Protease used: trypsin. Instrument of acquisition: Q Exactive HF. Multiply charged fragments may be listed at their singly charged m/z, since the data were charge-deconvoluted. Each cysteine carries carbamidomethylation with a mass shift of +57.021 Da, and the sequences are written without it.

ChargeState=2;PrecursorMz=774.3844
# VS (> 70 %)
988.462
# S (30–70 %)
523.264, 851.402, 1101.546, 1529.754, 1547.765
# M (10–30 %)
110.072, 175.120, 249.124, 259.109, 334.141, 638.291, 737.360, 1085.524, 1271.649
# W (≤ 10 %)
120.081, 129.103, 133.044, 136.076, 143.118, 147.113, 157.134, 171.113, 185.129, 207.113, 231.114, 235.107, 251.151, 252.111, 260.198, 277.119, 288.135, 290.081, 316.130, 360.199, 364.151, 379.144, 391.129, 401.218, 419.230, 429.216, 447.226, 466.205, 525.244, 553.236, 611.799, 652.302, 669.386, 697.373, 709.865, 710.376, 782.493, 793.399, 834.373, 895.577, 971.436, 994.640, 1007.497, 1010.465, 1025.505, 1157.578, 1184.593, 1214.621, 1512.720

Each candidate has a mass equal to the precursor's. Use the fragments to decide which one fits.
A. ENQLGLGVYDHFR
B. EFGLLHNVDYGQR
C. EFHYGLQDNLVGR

EFGLLHNVDYGQR (B). The b and y ions that match come to 3 for A, 16 for B and 5 for C.

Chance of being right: 0.99
Identified fragments:
175.120 → y1
360.199 → y3
523.264 → y4
638.291 → y5
737.360 → y6
851.402 → y7
988.462 → y8
1101.546 → y9
1214.621 → y10
1271.649 → y11
709.865 → y12^2+
277.119 → b2
334.141 → b3
447.226 → b4
697.373 → b6
1025.505 → b9
834.373 → y7-NH3
971.436 → y8-NH3
259.109 → b2-H2O
316.130 → b3-H2O
429.216 → b4-H2O
793.399 → b7-H2O
1007.497 → b9-H2O
249.124 → a2
419.230 → a4
1547.765 → prec
143.118 → GL-CO internal
171.113 → GL internal
251.151 → LH internal
252.111 → HN internal
466.205 → HNVD internal
110.072 → Imm-H
120.081 → Imm-F
136.076 → Imm-Y